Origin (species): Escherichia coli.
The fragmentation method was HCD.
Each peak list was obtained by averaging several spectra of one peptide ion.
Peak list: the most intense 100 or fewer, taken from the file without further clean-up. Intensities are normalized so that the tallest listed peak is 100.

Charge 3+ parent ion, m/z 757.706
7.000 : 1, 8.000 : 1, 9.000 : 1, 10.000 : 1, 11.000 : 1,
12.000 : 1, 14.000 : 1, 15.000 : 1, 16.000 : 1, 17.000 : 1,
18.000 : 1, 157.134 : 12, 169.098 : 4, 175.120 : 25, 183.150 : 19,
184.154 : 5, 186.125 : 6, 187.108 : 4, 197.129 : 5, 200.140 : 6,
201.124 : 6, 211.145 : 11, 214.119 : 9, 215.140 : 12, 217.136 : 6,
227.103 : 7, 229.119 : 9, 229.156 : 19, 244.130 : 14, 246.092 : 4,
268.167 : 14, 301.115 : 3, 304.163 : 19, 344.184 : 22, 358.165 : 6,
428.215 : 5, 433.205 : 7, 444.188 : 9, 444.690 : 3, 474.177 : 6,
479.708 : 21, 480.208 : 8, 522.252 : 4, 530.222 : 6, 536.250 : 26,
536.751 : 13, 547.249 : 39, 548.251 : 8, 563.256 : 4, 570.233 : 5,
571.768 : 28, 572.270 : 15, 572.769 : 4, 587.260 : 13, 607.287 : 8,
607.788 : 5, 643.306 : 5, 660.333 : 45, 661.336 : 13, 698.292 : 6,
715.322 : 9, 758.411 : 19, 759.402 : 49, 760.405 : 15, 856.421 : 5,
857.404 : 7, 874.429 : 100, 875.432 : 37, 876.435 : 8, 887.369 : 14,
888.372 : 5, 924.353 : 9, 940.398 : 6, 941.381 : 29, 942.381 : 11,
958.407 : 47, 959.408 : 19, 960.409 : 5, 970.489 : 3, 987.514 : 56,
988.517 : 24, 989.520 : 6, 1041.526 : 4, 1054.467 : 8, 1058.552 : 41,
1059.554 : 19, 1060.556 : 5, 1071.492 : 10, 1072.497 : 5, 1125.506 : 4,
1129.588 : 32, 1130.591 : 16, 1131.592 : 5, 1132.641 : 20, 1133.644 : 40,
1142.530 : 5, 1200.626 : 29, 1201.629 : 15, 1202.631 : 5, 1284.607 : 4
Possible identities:
* MNNNLQGDAIAAAIDVLNEER (99%)
Monoisotopic mass: 2270.0961 Da
Explained intensity: 68%
Bonds covered: 17 of 20
Residues the ladder does not order: M1-N2, G7-D8
Peak annotations: 175.120 [y1], 201.124 [ID-CO internal], 214.119 [AAA internal], 229.119 [ID internal], 246.092 [b2], 301.115 [QGD internal], 304.163 [y2], 433.205 [y3], 474.177 [b4], 530.222 [y4-NH3], 547.249 [y4], 548.251 [y4 isotope], 570.233 [b5-NH3], 587.260 [b5], 643.306 [y5-NH3], 660.333 [y5], 661.336 [y5 isotope], 698.292 [b6-NH3], 715.322 [b6], 759.402 [y6], 760.405 [y6 isotope], 856.421 [y7-H2O], 857.404 [y7-NH3], 874.429 [y7], 875.432 [y7 isotope], 876.435 [y7 2nd isotope], 887.369 [b8], 888.372 [b8 isotope], 940.398 [b9-H2O], 941.381 [b9-NH3], 942.381 [b9-NH3 isotope], 958.407 [b9], 959.408 [b9 isotope], 960.409 [b9 2nd isotope], 970.489 [y8-NH3], 987.514 [y8], 988.517 [y8 isotope], 989.520 [y8 2nd isotope], 1041.526 [y9-NH3], 1054.467 [b10-NH3], 1058.552 [y9], 1059.554 [y9 isotope], 1060.556 [y9 2nd isotope], 1071.492 [b10], 1072.497 [b10 isotope], 1125.506 [b11-NH3], 1129.588 [y10], 1130.591 [y10 isotope], 1131.592 [y10 2nd isotope], 1142.530 [b11], 1200.626 [y11], 1201.629 [y11 isotope], 1202.631 [y11 2nd isotope], 1284.607 [b13]